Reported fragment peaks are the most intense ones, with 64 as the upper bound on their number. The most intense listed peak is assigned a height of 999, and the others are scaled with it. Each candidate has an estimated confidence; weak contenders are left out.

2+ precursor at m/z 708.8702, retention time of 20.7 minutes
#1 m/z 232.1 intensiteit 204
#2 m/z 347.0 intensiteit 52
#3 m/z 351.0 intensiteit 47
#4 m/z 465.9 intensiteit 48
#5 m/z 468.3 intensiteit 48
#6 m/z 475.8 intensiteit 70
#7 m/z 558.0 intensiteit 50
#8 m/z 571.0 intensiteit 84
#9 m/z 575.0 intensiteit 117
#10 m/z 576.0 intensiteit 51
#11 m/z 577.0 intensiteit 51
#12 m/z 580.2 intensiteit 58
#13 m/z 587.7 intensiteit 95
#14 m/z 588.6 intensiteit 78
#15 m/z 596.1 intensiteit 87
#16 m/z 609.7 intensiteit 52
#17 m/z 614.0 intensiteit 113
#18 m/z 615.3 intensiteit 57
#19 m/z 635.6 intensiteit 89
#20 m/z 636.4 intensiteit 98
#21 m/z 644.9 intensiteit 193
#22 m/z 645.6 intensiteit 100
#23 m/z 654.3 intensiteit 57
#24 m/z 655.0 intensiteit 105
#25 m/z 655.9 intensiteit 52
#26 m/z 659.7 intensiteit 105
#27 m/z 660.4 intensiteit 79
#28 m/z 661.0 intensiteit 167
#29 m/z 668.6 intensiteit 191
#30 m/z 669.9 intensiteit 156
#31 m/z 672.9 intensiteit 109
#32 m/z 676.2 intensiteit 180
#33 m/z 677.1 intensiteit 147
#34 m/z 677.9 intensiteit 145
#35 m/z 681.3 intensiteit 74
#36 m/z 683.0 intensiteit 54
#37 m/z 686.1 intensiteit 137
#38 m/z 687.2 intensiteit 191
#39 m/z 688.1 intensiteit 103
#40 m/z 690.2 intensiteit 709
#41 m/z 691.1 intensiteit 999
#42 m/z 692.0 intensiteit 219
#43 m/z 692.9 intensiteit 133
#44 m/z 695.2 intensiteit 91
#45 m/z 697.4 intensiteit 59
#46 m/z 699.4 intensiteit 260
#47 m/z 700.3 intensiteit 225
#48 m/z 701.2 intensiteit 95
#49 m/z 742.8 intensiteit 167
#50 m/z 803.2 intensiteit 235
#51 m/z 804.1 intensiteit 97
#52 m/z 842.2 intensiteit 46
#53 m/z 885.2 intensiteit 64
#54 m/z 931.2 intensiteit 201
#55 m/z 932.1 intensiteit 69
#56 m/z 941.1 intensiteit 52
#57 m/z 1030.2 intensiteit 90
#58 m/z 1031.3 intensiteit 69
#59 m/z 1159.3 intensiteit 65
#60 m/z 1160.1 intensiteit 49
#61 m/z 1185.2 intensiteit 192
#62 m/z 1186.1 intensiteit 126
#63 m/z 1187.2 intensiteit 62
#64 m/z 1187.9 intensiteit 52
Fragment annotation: 232.1 is y2, 347.0 is y3, 475.8 is y4, 575.0 is y5, 803.2 is y7, 931.2 is y8, 465.9 is y8++, 1030.2 is y9, 1159.3 is y10, 580.2 is y10++, 614.0 is b5, 842.2 is b7, 941.1 is b8, 1185.2 is b10, 558.0 is y5-NH3, 686.1 is y6-H2O, 596.1 is b5-H2O, 695.2 is b6-H2O, 576.0 is y5 13C, 804.1 is y7 13C, 932.1 is y8 13C, 1031.3 is y9 13C, 1160.1 is y10 13C, 1186.1 is b10 13C
Call: KEEVKVEVEDGR
ID confidence: 99%
Modified residues: none; Molecular formula: C59H101N17O23; Calculated monoisotopic mass: 1415.7256 Da; Precursor mass error: +0.2 ppm; Matched intensity: 28%; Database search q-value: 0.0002; Observed mass: 1415.726 Da

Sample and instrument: Untargeted LC-MS runs of samples labelled Opuntia (prickly pear cactus), in two groups coded E and EndoR that were acquired on different occasions. Protein digestion was performed with trypsin. The method of fragmentation was CID. MS2 resolution: low (0.5 m/z tolerance).